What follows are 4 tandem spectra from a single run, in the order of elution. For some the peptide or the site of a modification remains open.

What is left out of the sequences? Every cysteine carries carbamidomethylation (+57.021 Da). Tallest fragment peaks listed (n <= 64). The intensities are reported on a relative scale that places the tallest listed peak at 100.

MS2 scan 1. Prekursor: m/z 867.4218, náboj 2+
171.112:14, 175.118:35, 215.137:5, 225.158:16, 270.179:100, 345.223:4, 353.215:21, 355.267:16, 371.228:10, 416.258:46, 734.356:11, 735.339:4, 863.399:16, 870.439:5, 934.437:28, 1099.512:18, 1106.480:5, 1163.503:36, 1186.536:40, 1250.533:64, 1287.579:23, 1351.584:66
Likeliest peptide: IGVLTSGGDAQGM[Oxidation]N[Deamidated]AAVR - strong, 90%; else IGVLTSGGDAQ[Deamidated]GM[Oxidation]NAAVR - very weak, 10%
Order taken from the database: I1-G2, G8-D9, G12-N14, A16-V17
Explained peaks (best match): 175.12 is y1 | 345.22 is y3 | 416.26 is y4 | 735.34 is y7 | 863.40 is y8 | 934.44 is y9 | 1106.48 is y11 | 1163.50 is y12 | 1250.53 is y13 | 1351.58 is y14 | 171.11 is b2 | 270.18 is b3 | 870.44 is y9-CH4SO | 1099.51 is y12-CH4SO | 1287.58 is y14-CH4SO | 1186.54 is b13-NH3 | 215.14 is internal LT | 371.23 is internal GVLT

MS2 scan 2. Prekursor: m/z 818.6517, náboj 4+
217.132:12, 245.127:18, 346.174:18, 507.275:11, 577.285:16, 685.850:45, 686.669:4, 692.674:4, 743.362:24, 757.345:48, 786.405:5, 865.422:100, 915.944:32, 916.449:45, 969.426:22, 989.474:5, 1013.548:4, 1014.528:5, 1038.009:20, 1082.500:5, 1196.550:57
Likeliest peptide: VLHDEYPDLNPFTPFDEIDKAPEERQR via the M+1 peak - strong, 90%
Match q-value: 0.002
Order taken from the database: V1-Y6, P7-D8, P14-F15, E17-D19, K20-R27
Explained peaks: 1013.55 is y8 | 507.28 is y8++ | 685.85 is y11++ | 743.36 is y12++ | 865.42 is y14++ | 577.29 is y14+++ | 915.94 is y15++ | 989.47 is y16++ | 1038.01 is y17++ | 757.35 is b6 | 969.43 is b8 | 1082.50 is b9 | 1196.55 is b10 | 217.13 is internal PF-CO | 245.13 is internal PF | 346.17 is internal PFT | 916.45 is y15++ isotope

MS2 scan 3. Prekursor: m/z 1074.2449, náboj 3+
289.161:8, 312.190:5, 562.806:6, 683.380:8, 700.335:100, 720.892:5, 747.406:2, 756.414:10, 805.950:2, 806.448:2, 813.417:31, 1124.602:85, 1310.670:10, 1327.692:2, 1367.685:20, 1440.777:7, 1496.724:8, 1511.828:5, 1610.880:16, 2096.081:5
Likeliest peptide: ARAVGIDLGTTNSAIAVLEGGEPTIIPNAEGGR via the M+1 peak - strong, 90%
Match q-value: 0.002
Order taken from the database: A1-D7, L8-A14, G21-E22, P23-I25, P27-E30, G31-R33
Explained peaks: 289.16 is y3 | 700.34 is y7 | 813.42 is y8 | 1124.60 is y11 | 562.81 is y11++ | 1310.67 is y13 | 1367.69 is y14 | 1496.72 is y15 | 683.38 is b7 | 1327.69 is b14 | 1440.78 is b15 | 720.89 is b15++ | 756.41 is b16++ | 1610.88 is b17 | 805.95 is b17++ | 2096.08 is b22 | 747.41 is b16-H2O++ | 312.19 is internal PTI | 806.45 is b17++ isotope

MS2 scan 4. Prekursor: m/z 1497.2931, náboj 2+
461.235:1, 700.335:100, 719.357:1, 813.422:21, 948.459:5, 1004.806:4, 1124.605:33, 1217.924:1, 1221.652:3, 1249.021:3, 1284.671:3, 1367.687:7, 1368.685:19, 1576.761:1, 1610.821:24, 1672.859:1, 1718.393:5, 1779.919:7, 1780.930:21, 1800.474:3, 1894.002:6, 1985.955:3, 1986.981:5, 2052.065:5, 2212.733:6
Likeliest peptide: AVGIDLGTTNSAIAVLEGGEPTIIPNAEGGR via the M+1 peak - weak, 60%
Explained peaks: 700.34 is y7 | 813.42 is y8 | 1124.61 is y11 | 1367.69 is y14 | 1779.92 is y18 | 1284.67 is b14 | 1368.69 is y14 isotope | 1780.93 is y18 isotope

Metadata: Enzymatic digestion was performed using trypsin. The instrument was Q Exactive.